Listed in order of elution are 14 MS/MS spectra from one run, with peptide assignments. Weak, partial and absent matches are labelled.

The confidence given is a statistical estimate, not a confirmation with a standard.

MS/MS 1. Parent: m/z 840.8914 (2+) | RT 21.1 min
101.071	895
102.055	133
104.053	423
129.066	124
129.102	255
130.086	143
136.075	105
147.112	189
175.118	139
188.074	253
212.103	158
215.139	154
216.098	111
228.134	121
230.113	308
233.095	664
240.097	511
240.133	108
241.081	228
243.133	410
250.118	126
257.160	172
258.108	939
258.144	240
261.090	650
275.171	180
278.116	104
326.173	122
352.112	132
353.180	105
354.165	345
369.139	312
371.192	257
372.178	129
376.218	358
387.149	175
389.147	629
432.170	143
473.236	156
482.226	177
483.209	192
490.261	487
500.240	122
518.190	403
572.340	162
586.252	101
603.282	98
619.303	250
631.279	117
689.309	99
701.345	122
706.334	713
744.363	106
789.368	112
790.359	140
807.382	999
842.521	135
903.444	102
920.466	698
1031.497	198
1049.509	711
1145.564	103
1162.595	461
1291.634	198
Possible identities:
  MEQELELTSENTQK picked at isotope +1 - 0.99
Theoretical neutral mass: 1678.7720 Da | Share of listed intensity explained: 86% | Bonds covered: 12 of 13 | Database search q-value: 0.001 | Measured neutral mass: 1679.768 Da (M+1 peak) | Residues the ladder does not order: M1-E2
Interpreted peaks: immonium Q 101.071, immonium E 102.055, immonium M 104.053, y1-H2O 129.102, y1-NH3 130.086, y1 147.112, int. TQ-H2O 212.103, int. LT 215.139, int. NT 216.098, int. TQ 230.113, a2 233.095, int. EQ-H2O 240.097, int. EL 243.133, y2-H2O 257.160, int. EQ 258.108, y2-NH3 258.144, b2 261.090, y2 275.171, int. QEL-H2O 353.180, int. ELE-H2O 354.165, int. EQE-H2O 369.139, int. QEL 371.192, int. ELE 372.178, y3 376.218, int. EQE 387.149, b3 389.147, int. TSEN 432.170, y4-NH3 473.236, y4 490.261, b4 518.190, a5 603.282, y5 619.303, b5 631.279, y6-NH3 689.309, y12-H2O(2+) 701.345, y6 706.334, y7-H2O 789.368, y7-NH3 790.359, y7 807.382, y8-NH3 903.444, y8 920.466, y9-H2O 1031.497, y9 1049.509, y10-NH3 1145.564, y10 1162.595, y11 1291.634

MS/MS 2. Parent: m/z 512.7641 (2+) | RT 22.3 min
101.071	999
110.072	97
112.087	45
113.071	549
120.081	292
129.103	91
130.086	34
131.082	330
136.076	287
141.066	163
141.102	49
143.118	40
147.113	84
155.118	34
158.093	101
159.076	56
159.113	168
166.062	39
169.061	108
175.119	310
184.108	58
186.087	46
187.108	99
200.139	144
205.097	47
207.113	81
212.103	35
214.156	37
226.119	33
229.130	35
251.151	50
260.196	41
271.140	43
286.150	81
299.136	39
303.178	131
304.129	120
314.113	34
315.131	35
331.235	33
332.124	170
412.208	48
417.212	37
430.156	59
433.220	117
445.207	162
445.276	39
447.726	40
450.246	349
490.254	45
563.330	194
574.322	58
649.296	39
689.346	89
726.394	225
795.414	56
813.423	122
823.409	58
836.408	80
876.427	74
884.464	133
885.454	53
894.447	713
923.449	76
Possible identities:
  VSFDENALK picked at isotope +2 - 0.90
Theoretical neutral mass: 1021.5080 Da | Share of listed intensity explained: 15% | Bonds covered: 8 of 8 | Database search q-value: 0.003 | Measured neutral mass: 1023.514 Da (M+2 peak) | Residues the ladder does not order: none
Interpreted peaks: immonium F 120.081, y1-H2O 129.103, y1-NH3 130.086, y1 147.113, a2 159.113, b2 187.108, y2 260.196, y3 331.235, y4 445.276, y5 574.322, y6 689.346, y7 836.408, y8 923.449

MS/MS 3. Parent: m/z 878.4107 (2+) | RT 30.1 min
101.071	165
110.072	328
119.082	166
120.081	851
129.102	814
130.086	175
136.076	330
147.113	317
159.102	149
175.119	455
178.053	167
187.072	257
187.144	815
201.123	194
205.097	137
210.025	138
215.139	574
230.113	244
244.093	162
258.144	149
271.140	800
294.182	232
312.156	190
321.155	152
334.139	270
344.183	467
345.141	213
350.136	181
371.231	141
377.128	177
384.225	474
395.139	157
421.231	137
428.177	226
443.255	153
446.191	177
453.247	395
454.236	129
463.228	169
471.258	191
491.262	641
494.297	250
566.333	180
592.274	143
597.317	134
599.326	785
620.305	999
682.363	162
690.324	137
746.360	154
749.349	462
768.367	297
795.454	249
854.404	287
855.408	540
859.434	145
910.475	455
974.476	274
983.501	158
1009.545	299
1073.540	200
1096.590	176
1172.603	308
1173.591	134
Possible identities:
  GEFGEYVDLM[Oxidation]PAQQR - 0.75
  GEFGEYVDIM[Oxidation]PAQQR - 0.15
The I/L forms fit the peaks equally well.
Measured neutral mass: 1754.807 Da
Interpreted peaks for the leading candidate: immonium Q 101.071, immonium F 120.081, immonium Y 136.076, y1 175.119, b2 187.072, b3 334.139, y5 599.326, y6-CH4SO 682.363, y6 746.360, y8-CH4SO 910.475, y8 974.476, y9-CH4SO 1009.545, y9 1073.540, y10-CH4SO 1172.603

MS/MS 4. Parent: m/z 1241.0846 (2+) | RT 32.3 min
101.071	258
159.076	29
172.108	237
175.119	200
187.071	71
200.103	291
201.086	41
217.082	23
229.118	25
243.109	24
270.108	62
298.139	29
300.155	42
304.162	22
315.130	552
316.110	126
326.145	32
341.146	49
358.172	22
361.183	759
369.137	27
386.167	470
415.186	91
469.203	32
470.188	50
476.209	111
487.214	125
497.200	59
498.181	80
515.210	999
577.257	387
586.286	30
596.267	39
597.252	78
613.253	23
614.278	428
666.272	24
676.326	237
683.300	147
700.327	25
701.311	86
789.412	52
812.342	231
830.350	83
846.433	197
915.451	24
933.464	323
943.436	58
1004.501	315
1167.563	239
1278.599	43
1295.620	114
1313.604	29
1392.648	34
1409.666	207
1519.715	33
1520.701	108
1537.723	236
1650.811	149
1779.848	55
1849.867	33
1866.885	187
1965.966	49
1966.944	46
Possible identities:
  SAEAEVNEIQNQYASGLVTDGER picked at isotope +1 - 0.99
Theoretical neutral mass: 2479.1463 Da | Share of listed intensity explained: 56% | Bonds covered: 17 of 22 | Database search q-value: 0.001 | Measured neutral mass: 2480.155 Da (M+1 peak) | Residues the ladder does not order: S1-A2, E3-N7
Interpreted peaks: immonium Q 101.071, b2 159.076, y1 175.119, int. GE 187.071, int. AE 201.086, int. TD 217.082, int. EV 229.118, int. QN 243.109, b3-H2O 270.108, int. AEV 300.155, y2 304.162, b4-H2O 341.146, y3 361.183, b5-H2O 470.188, y4 476.209, y5 577.257, y6 676.326, b7-H2O 683.300, b7 701.311, y7 789.412, b8-H2O 812.342, b8 830.350, y8 846.433, y9-H2O 915.451, y9 933.464, b9 943.436, y10 1004.501, y11 1167.563, y12-NH3 1278.599, y12 1295.620, b12 1313.604, y13-NH3 1392.648, y13 1409.666, y14-H2O 1519.715, y14-NH3 1520.701, y14 1537.723, y15 1650.811, y16 1779.848

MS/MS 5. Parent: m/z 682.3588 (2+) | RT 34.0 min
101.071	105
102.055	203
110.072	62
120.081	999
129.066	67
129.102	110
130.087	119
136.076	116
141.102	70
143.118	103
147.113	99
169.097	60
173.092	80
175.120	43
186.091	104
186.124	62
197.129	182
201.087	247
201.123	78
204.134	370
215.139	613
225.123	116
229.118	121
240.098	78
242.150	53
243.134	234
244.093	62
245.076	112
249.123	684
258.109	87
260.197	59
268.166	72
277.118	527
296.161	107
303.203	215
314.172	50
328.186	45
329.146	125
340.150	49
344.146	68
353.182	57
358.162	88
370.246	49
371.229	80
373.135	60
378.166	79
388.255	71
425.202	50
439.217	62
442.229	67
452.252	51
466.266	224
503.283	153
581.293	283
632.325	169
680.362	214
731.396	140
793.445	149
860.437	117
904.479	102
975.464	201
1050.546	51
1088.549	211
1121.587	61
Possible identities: unknown
Measured neutral mass: 1362.703 Da

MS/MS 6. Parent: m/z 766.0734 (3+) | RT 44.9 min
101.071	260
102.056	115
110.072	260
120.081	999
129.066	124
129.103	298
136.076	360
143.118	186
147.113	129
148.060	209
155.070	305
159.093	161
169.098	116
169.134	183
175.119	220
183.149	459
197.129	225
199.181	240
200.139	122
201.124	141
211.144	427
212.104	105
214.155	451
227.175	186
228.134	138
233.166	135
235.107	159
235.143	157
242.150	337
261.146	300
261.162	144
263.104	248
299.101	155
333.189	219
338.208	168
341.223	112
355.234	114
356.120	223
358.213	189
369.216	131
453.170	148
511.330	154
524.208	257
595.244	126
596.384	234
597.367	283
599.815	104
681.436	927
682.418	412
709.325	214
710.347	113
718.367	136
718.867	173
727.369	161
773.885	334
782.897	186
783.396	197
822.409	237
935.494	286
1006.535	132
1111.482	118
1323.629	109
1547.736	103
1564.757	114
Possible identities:
  QILVENGHPVEYGQPLFIIE picked at isotope +1 - 0.70
Measured neutral mass: 2295.198 Da (M+1 peak)
Interpreted peaks: a1 101.071, immonium E 102.056, immonium H 110.072, immonium F 120.081, immonium Y 136.076, y1 148.060, a2 214.155, b2 242.150, y2 261.146, b3-NH3 338.208, b3 355.234, int. PLF 358.213, b11-H2O(2+) 599.815, b13-NH3(2+) 710.347, b13(2+) 718.867, b14-H2O(2+) 773.885, b14(2+) 782.897, b14(2+) iso1 783.396, b15-H2O(2+) 822.409, b14-NH3 1547.736, b14 1564.757

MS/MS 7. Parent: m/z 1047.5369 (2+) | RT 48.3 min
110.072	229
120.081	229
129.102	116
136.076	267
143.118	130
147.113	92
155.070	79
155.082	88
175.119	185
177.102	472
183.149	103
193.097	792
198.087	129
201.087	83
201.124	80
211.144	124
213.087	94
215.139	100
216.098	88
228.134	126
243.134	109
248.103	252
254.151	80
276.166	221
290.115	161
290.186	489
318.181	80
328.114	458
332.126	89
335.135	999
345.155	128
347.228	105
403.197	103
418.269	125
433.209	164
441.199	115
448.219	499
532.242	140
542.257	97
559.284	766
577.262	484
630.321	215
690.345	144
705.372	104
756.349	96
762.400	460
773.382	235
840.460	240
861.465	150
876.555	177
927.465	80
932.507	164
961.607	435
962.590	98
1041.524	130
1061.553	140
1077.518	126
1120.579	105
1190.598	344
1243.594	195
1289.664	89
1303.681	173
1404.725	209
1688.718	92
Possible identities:
  [Carbamidomethyl]-YNLELTLEEAVGGTEATVK - 0.75
Measured neutral mass: 2093.059 Da
Interpreted peaks: y1-H2O 129.102, immonium Y 136.076, y1 147.113, a1 193.097, int. GGT-H2O 198.087, int. EA 201.087, int. TV 201.124, int. LT 215.139, int. GGT 216.098, int. NL 228.134, int. LE 243.134, b2 335.135, y3 347.228, y4 418.269, b3 448.219, b4 577.262, b5 690.345, y7 705.372, y8 762.400, b6-H2O 773.382, y9 861.465, y10 932.507, y11 1061.553, y12 1190.598, y13 1303.681, y14 1404.725

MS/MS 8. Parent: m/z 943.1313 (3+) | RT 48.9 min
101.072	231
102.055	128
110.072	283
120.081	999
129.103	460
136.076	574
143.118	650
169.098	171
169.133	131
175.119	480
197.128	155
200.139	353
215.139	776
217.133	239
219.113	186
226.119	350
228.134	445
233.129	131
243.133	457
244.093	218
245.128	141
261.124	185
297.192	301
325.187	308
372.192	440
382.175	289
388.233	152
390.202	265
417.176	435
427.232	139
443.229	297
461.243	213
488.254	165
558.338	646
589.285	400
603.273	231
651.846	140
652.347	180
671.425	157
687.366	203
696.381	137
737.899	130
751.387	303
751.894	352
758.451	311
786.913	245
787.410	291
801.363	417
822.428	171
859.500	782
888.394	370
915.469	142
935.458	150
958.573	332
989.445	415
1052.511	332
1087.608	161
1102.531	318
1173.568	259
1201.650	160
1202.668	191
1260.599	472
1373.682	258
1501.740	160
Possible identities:
  EIFAYVPAGVYDQLSALTSPDYNHR picked at isotope +1 - 0.99
Theoretical neutral mass: 2825.3661 Da | Share of listed intensity explained: 56% | Bonds covered: 14 of 24 | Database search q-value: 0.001 | Measured neutral mass: 2826.372 Da (M+1 peak) | Residues the ladder does not order: E1-I2, Y5-V6, P7-D12, P20-D21, Y22-H24
Interpreted peaks: immonium Q 101.072, a1 102.055, immonium H 110.072, immonium F 120.081, immonium Y 136.076, int. PA 169.098, int. VP-CO 169.133, y1 175.119, int. VP 197.128, a2 215.139, int. FA 219.113, int. PAG 226.119, int. AGV 228.134, b2 243.133, int. DQ 244.093, int. VPAG 325.187, b3-H2O 372.192, int. FAY 382.175, b3 390.202, b4-H2O 443.229, b4 461.243, int. PAGVY 488.254, y4 589.285, y6 801.363, y7 888.394, y8 989.445, y19(2+) 1052.511, y9 1102.531, y10 1173.568, y11 1260.599, y12 1373.682, y13 1501.740

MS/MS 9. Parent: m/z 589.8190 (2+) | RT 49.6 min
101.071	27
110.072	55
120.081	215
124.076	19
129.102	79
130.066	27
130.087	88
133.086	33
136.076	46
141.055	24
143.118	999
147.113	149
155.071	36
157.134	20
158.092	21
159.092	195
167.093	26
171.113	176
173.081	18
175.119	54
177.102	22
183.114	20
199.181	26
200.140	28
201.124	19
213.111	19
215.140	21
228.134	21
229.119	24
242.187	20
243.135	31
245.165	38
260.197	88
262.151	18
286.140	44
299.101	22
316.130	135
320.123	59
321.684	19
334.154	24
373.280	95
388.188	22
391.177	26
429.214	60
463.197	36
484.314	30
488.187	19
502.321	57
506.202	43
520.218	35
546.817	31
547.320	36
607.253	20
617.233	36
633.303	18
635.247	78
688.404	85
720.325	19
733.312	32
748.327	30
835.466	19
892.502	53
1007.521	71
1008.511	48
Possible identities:
  GLDGFWELLK picked at isotope +1 - 0.99
Theoretical neutral mass: 1176.6179 Da | Share of listed intensity explained: 74% | Bonds covered: 8 of 9 | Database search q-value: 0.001 | Measured neutral mass: 1177.623 Da (M+1 peak) | Residues the ladder does not order: G1-L2
Interpreted peaks: immonium F 120.081, y1-H2O 129.102, y1-NH3 130.087, a2 143.118, y1 147.113, immonium W 159.092, b2 171.113, int. LD-CO 201.124, int. EL-CO 215.140, int. LD 229.119, y2-H2O 242.187, int. EL 243.135, y2 260.197, b3 286.140, int. WE 316.130, int. DGF 320.123, int. FW 334.154, y3 373.280, int. GFW 391.177, int. WEL 429.214, int. FWE 463.197, y4-H2O 484.314, y4 502.321, int. DGFW 506.202, int. GFWE 520.218, y5 688.404, y6 835.466, y7 892.502, y8 1007.521

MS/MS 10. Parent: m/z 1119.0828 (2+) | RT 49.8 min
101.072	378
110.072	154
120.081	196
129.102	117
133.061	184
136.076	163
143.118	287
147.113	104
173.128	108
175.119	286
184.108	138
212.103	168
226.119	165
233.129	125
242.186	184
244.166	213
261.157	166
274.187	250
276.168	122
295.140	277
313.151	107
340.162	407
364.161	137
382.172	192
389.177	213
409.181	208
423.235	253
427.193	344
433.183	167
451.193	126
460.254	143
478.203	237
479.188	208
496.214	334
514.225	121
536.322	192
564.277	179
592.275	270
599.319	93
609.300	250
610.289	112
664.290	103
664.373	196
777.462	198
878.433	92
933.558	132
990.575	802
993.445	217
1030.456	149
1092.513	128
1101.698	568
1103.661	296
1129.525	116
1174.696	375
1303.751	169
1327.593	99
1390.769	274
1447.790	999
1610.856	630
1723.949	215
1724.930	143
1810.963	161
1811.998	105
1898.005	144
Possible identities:
  [Carbamidomethyl]-GPQSSLYGSEAIGGVIQIFTR - 0.70
Measured neutral mass: 2236.151 Da
Interpreted peaks: immonium Q 101.072, immonium F 120.081, immonium Y 136.076, y1 175.119, a2 184.108, b2 212.103, int. PQ 226.119, y2 276.168, int. PQS-H2O 295.140, int. PQS 313.151, b3 340.162, b4-H2O 409.181, y3 423.235, b4 427.193, b5-H2O 496.214, b5 514.225, y4 536.322, b6-H2O 609.300, b6-NH3 610.289, y5 664.373, y6 777.462, y8 933.558, y9 990.575, y10 1103.661, y11 1174.696, y12 1303.751, y13 1390.769, y14 1447.790, y15 1610.856, y16 1723.949, y17 1810.963, y18 1898.005

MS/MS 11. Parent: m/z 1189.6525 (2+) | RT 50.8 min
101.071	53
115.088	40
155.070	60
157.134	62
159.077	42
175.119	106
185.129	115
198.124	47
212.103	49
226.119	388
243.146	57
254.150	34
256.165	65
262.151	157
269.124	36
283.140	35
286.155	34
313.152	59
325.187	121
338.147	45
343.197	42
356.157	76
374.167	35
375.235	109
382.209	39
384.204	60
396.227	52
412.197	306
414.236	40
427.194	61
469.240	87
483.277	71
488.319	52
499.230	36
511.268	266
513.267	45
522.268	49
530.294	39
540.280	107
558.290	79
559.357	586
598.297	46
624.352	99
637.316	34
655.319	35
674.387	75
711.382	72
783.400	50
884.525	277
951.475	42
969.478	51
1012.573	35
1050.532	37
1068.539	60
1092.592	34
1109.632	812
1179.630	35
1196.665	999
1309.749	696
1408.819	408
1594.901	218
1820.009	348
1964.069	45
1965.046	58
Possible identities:
  ALASAGSPQWVISPQPLDALLSR picked at isotope +1 - 0.99
Theoretical neutral mass: 2376.2801 Da | Share of listed intensity explained: 87% | Bonds covered: 18 of 22 | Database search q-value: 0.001 | Measured neutral mass: 2377.290 Da (M+1 peak) | Residues the ladder does not order: A1-L2, G6-S7, P8-Q9, P16-L17
Interpreted peaks: immonium Q 101.071, a2 157.134, int. AS 159.077, y1 175.119, b2 185.129, int. PQ-CO 198.124, int. PQ 226.119, b3 256.165, y2 262.151, int. WV 286.155, int. SPQ 313.152, b4-H2O 325.187, b4 343.197, y3 375.235, b5-H2O 396.227, int. PQW 412.197, b5 414.236, y4 488.319, int. SPQW 499.230, int. PQWV 511.268, a7 530.294, b7-H2O 540.280, b7 558.290, y5 559.357, int. PQWVI 624.352, y6 674.387, int. PQWVIS 711.382, b9 783.400, y8 884.525, b10-H2O 951.475, b10 969.478, y9 1012.573, b11-H2O 1050.532, b11 1068.539, y10 1109.632, y11-NH3 1179.630, y11 1196.665, y12 1309.749, y13 1408.819, y14 1594.901, y16 1820.009, y18 1964.069

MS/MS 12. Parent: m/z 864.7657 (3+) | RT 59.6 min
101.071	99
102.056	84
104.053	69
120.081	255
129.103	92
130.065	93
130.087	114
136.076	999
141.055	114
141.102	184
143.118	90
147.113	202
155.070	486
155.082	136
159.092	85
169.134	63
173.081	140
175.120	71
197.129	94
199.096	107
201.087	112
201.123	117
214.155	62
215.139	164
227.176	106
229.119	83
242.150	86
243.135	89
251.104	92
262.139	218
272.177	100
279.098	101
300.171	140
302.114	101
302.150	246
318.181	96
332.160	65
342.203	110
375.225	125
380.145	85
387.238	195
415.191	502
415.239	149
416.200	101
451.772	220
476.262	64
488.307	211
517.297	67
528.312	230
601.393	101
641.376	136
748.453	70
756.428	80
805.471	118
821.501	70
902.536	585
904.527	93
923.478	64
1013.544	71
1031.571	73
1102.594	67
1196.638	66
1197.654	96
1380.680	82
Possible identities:
  LWDIIMSSTYDYAEPGFILIDK picked at isotope +2 - 0.99
Theoretical neutral mass: 2589.2713 Da | Share of listed intensity explained: 64% | Bonds covered: 14 of 21 | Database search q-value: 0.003 | Measured neutral mass: 2591.275 Da (M+2 peak) | Residues the ladder does not order: L1-W2, M6-Y10, D11-Y12
Interpreted peaks: immonium E 102.056, immonium M 104.053, immonium F 120.081, y1-H2O 129.103, y1-NH3 130.087, immonium Y 136.076, y1 147.113, int. PG 155.082, immonium W 159.092, int. AE 201.087, int. DI-CO 201.123, int. II 227.176, int. DI 229.119, int. YD-CO 251.104, y2 262.139, a2 272.177, int. YD 279.098, b2 300.171, int. WD 302.114, int. PGF 302.150, int. GFI 318.181, int. DII 342.203, y3 375.225, int. TYD 380.145, b3 415.191, y8(2+) 451.772, y4 488.307, y5 601.393, b5 641.376, y6 748.453, y7 805.471, y8 902.536, y9 1031.571, y10 1102.594, y12 1380.680

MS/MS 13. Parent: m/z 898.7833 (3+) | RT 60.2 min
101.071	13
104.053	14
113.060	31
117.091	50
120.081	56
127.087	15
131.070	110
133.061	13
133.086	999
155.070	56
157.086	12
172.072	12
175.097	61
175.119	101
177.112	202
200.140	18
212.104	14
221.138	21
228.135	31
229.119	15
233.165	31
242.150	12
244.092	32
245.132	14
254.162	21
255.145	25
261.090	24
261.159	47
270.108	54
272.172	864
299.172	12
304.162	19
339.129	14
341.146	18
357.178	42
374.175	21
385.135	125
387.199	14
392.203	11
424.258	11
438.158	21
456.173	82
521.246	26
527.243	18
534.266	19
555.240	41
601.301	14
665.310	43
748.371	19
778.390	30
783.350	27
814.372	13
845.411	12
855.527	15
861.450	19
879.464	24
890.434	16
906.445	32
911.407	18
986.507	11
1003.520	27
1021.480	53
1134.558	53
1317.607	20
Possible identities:
  FLMEINIAAPGDDAVLDQLMFDPR picked at isotope +3 - 0.99
Theoretical neutral mass: 2690.3084 Da | Share of listed intensity explained: 49% | Bonds covered: 15 of 23 | Measured neutral mass: 2693.328 Da (M+3 peak) | Residues the ladder does not order: F1-L2, I5-N6, P10-V15
Interpreted peaks: immonium Q 101.071, immonium M 104.053, immonium F 120.081, y1 175.119, a2 233.165, y2-H2O 254.162, y2-NH3 255.145, b2 261.159, int. PGD 270.108, y2 272.172, int. NIA 299.172, int. APGD 341.146, int. EIN 357.178, int. LME 374.175, int. PGDD 385.135, y3 387.199, b3 392.203, int. PGDDA 456.173, b4 521.246, y4 534.266, int. PGDDAV 555.240, y5 665.310, b6 748.371, y6 778.390, b7 861.450, y7 906.445, b9-NH3 986.507, b9 1003.520, y8 1021.480, y9 1134.558

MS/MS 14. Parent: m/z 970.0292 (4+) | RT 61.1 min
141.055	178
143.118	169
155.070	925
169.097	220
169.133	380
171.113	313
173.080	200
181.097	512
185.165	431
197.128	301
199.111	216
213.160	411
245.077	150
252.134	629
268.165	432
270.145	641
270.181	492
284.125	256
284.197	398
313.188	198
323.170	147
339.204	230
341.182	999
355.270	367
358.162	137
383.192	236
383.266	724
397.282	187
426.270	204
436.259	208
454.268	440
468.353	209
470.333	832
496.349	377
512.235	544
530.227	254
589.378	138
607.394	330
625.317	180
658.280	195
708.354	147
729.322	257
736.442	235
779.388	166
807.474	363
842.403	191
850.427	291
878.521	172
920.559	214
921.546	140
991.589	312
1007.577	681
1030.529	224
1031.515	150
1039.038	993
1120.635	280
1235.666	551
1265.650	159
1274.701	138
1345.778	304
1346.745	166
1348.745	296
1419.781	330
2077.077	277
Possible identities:
  VIGILPDAVEPVAAPTAALPATMEQAIDEALAEHPILK picked at isotope +2 - 0.90
Theoretical neutral mass: 3874.0802 Da | Share of listed intensity explained: 79% | Bonds covered: 18 of 37 | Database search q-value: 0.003 | Measured neutral mass: 3876.088 Da (M+2 peak) | Residues the ladder does not order: V1-I2, P6-V9, P11-A14, P15-L19, P20-Q25, P35-K38
Interpreted peaks: int. IG-CO 143.118, int. AP 169.097, int. PV-CO 169.133, int. IG 171.113, a2 185.165, int. PV 197.128, b2 213.160, int. DE 245.077, int. APT-H2O 252.134, int. PVA 268.165, int. APT 270.145, b3 270.181, int. PDA 284.125, int. IGI 284.197, int. QAI 313.188, int. PVAA 339.204, int. AAPT 341.182, y3-H2O 355.270, int. IDE 358.162, int. PDAV 383.192, b4 383.266, int. IGIL 397.282, int. PVAAP 436.259, int. PTAAL 454.268, a5 468.353, y4 470.333, b5 496.349, int. PDAVE 512.235, int. PATME 530.227, y5 607.394, y6 736.442, y7 807.474, b9 878.521, y8 920.559, y9 991.589, b10 1007.577, y19-NH3(2+) 1030.529, y19(2+) 1039.038, y10 1120.635, y11 1235.666, y24(2+) 1265.650, b14 1345.778, y12 1348.745, y13 1419.781, y19 2077.077

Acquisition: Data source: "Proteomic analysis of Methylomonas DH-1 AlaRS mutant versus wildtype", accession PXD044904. Material from Methylomonas sp. was analysed. Protein digestion was performed with trypsin. Acquisition details: instrument Q Exactive Plus, fragmentation HCD.